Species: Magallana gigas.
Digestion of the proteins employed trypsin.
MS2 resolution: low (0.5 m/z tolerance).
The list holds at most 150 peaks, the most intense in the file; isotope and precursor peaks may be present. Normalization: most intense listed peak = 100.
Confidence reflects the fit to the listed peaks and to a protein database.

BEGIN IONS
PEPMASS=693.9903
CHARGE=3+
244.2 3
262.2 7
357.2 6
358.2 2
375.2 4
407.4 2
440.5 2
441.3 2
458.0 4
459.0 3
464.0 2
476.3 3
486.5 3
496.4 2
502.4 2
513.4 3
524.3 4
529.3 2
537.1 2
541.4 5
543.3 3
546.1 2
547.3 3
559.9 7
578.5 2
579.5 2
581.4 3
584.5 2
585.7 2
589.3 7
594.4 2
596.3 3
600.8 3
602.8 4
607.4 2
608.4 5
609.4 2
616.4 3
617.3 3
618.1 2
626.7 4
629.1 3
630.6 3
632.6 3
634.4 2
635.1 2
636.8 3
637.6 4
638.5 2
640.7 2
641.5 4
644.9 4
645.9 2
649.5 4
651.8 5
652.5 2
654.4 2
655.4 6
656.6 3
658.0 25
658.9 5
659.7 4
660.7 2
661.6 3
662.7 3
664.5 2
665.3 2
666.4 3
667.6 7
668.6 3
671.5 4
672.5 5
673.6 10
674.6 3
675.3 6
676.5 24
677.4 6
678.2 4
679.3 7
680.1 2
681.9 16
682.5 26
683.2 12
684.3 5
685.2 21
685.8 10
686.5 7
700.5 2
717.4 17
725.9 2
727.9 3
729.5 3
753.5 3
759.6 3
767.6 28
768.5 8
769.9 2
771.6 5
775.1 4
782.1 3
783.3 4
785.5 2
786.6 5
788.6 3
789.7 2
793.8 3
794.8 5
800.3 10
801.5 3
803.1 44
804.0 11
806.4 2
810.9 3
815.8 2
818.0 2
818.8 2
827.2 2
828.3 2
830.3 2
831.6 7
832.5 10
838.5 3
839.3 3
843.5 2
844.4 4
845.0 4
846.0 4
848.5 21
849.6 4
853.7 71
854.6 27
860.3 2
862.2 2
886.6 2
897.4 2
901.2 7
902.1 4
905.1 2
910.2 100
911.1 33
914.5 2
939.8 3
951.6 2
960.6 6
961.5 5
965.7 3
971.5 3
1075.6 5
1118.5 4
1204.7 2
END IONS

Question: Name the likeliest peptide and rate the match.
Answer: C[Carbamidomethyl]TLTATNSIFGNPC[Carbamidomethyl]HGTTK
Conf.: high

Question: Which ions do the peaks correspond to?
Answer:
y5 543.3
y7 800.3
y9 971.5
y10 1118.5
y14 2+ 767.6
y15 2+ 803.1
y16 2+ 853.7
y17 2+ 910.2
b2 262.2
b3 375.2
b4 476.3
b5 547.3
y6-H2O 685.2
b8-NH3 832.5